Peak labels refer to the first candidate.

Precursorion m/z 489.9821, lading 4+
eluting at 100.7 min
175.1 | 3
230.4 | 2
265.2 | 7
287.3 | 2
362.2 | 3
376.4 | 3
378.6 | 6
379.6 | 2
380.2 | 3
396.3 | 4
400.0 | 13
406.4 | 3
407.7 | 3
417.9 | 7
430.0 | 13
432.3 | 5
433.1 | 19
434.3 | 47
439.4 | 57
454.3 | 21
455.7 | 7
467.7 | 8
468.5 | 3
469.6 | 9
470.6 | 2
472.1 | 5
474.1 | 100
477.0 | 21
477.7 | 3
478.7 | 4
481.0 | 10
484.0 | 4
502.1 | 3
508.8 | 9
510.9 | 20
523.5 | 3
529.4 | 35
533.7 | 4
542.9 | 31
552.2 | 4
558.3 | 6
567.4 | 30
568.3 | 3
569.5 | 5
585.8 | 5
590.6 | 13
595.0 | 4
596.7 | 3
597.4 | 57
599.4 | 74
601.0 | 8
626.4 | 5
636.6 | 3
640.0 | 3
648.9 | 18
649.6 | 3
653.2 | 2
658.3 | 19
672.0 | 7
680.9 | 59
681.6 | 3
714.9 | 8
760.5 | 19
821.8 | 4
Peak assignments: 175.1 y1, 432.3 y3, 529.4 y4, 469.6 y7^2+, 542.9 y8^2+, 599.4 y9^2+, 680.9 y10^2+, 434.3 b2, 597.4 b3, 760.5 b4, 510.9 b6^2+, 658.3 b8^2+, 714.9 b9^2+, 590.6 y9-18^2+, 406.4 a2, 569.5 a3
Peptide call: [+229.1629]-GFYYLM[+15.9949]QELPQER, carrying a calcium ion in place of two protons (+37.947 Da) at an undetermined site [high]
Neutral mass: 1955.899 Da

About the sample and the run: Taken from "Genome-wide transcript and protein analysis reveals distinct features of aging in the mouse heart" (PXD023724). The sample is from Mus musculus. Sample conditions: strain: Diversity Outbred; material: heart; mixed in run: 10 mice of ages 6, 12 and 18 months, both sexes. The proteins had been digested by trypsin. Recorded with CID fragmentation (instrument: Orbitrap Fusion). Fragment m/z values are accurate only to about 0.5.